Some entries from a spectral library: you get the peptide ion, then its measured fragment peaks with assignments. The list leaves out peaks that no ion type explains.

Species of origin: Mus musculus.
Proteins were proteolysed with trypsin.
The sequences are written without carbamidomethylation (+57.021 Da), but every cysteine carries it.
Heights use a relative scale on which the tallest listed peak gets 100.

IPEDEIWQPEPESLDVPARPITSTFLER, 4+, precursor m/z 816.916
101.071 9 Q immonium
102.055 4 E immonium
120.081 23 F immonium
159.092 20 W immonium
175.119 12 y1+
187.144 4 internal IT-CO
199.108 23 internal PE-CO
201.123 5 internal SL
211.143 3 b2+
215.138 3 internal IT
227.103 34 internal PE
314.134 4 internal PES
342.129 5 internal PED
471.172 10 internal PEDE
542.244 5 internal PESLD
556.263 4 a5+
584.256 20 b5+
669.346 6 a6+
676.697 15 y18+++
694.388 21 y12++
697.343 28 b6+
743.922 39 y13++
770.336 8 internal PEDEIW
801.437 17 y14++
855.424 4 a7+
857.977 8 y15++
883.418 8 b7+
901.493 30 y16++
966.014 9 y17++
983.485 3 a8+
1005.538 4 y18-H2O++
1011.478 23 b8+
1014.541 100 y18++
1063.574 5 y9+
1070.543 3 y19-NH3++
1079.054 3 y19++
1127.591 29 y20++
1237.579 3 b10+
1370.729 3 y12-NH3+
ID confidence: 99%